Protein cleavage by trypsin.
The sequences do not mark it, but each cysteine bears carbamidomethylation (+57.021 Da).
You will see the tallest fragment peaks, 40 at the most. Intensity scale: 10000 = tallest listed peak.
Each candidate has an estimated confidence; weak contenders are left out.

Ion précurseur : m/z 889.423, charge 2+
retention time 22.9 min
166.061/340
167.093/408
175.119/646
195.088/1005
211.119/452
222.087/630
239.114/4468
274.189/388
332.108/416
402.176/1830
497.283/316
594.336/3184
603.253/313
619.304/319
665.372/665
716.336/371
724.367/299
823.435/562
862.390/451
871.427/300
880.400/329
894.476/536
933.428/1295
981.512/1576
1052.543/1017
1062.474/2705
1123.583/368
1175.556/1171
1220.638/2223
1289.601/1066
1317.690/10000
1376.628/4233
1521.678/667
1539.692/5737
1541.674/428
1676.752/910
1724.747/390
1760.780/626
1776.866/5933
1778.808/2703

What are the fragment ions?
y1 +R (175.119) | y4 +PPQ (497.283) | y5 +P (594.336) | y6 +A (665.372) | y8 +SA (823.435) | y9 +A (894.476) | y10 +S (981.512) | y11 +A (1052.543) | y12 +A (1123.583) | y13 +P (1220.638) | y14 +P (1317.690) | b3 +SED (332.108)

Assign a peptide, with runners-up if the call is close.
SEDEPPAASASAAPPPQR
Chance of being right: 99%
Likely co-fragmented peptide: THYSNIEANESEEVR, charge 2, m/z 889.40; its peaks: b2 (239.114) | y2 (274.189) | b3 (402.176) | b5 (603.253) | y5 (619.304) | b6 (716.336) | y7 (862.390) | y8 (933.428) | y9 (1062.474) | y10 (1175.556) | y11 (1289.601) | y12 (1376.628) | y13 (1539.692) | y14 (1676.752)